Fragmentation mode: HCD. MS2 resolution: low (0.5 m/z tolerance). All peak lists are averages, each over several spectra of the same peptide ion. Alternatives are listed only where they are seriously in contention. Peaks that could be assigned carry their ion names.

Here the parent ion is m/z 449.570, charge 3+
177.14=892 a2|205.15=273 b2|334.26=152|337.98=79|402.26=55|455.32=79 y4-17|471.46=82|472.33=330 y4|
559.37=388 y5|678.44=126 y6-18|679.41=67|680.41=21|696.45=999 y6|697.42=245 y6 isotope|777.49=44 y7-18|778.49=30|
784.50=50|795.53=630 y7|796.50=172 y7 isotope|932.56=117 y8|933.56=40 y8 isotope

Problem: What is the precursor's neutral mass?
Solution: The expression (m/z − 1.00728) × 3 evaluates to 1345.688 Da.

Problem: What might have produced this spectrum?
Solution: GFLPHVHSPEAR (confidence 99%)

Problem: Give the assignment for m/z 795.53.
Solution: m/z 795.53 is y7: the last 7 residues (VHSPEAR), charge 1+.